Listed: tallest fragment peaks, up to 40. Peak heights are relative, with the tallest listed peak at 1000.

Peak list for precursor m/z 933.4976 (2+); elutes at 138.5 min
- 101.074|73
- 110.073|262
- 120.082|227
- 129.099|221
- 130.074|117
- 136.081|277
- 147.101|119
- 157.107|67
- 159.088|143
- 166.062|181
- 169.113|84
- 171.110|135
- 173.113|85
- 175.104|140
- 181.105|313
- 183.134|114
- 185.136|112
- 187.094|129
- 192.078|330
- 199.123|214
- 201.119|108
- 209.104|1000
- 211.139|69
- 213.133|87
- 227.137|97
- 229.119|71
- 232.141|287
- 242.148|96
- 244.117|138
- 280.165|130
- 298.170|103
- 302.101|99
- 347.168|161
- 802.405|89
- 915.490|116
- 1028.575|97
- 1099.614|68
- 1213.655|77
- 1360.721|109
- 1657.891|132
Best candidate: AHPTVFNALLQVLDDGR (prob. 99%)
Mods: none; Elemental formula: C83H132N24O25; Bonds covered: 9 of 16; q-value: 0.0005
Peak annotations:
- 101.074|73 = n/a
- 110.073|262 = H immonium
- 120.082|227 = F immonium
- 129.099|221 = n/a
- 130.074|117 = n/a
- 136.081|277 = n/a
- 147.101|119 = n/a
- 157.107|67 = y1-H2O
- 159.088|143 = n/a
- 166.062|181 = n/a
- 169.113|84 = n/a
- 171.110|135 = n/a
- 173.113|85 = n/a
- 175.104|140 = n/a
- 181.105|313 = n/a
- 183.134|114 = n/a
- 185.136|112 = n/a
- 187.094|129 = n/a
- 192.078|330 = n/a
- 199.123|214 = n/a
- 201.119|108 = n/a
- 209.104|1000 = b2
- 211.139|69 = n/a
- 213.133|87 = n/a
- 227.137|97 = n/a
- 229.119|71 = internal LD
- 232.141|287 = y2
- 242.148|96 = internal LQ
- 244.117|138 = n/a
- 280.165|130 = n/a
- 298.170|103 = n/a
- 302.101|99 = n/a
- 347.168|161 = y3
- 802.405|89 = y7
- 915.490|116 = y8
- 1028.575|97 = y9
- 1099.614|68 = y10
- 1213.655|77 = y11
- 1360.721|109 = y12
- 1657.891|132 = y15

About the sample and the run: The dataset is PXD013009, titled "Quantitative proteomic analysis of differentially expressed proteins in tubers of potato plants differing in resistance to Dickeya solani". The sample was taken from Solanum tuberosum. Sample conditions: material: tuber tissue. Proteins were subjected to digestion with trypsin. For these measurements the instrument was Q Exactive.